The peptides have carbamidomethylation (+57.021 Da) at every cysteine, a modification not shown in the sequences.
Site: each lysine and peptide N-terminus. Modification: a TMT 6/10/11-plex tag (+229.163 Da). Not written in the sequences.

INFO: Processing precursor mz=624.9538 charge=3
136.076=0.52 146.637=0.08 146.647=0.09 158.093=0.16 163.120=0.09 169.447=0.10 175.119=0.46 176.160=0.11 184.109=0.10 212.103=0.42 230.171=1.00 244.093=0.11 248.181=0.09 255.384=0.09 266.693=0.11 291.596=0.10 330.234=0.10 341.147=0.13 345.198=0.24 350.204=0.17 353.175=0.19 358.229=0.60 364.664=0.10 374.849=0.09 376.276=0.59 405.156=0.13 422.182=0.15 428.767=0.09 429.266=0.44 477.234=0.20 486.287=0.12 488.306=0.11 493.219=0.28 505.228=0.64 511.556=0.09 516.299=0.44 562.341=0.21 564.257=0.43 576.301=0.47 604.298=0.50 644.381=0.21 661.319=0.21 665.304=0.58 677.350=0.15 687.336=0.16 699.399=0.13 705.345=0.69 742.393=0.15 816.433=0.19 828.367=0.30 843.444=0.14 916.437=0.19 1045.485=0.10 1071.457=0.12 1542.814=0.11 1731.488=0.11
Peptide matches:
#1 DCVTPNEYTAACSR - secure
Mods: only the fixed ones; Calculated monoisotopic mass: 1871.8345 Da; Bond coverage: 12 of 13; Residues whose order the peaks leave open: C12-S13
Explained peaks:
immonium Y 136.08
y1-17 158.09
y1 175.12
internal-PN-28 184.11
internal-PN 212.10
tag ion 230.17
internal-NE 244.09
internal-PNE 341.15
b1 345.20
y3-17 405.16
y3 422.18
a2 477.23
y4 493.22
b2 505.23
y5 564.26
a3 576.30
b3 604.30
y6 665.30
a4 677.35
b4-18 687.34
b4 705.35
y7 828.37
b6 916.44
b7 1045.49
y9 1071.46

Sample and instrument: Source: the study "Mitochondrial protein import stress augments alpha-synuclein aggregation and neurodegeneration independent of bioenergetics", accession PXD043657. Organism of origin: Mus musculus. Sample details: material: spinal cord, Triton X-100 insoluble fraction; extract: 0.5% Triton X-100 insoluble fraction. The protein sample was treated with trypsin for digestion. Run on Orbitrap Fusion Lumos.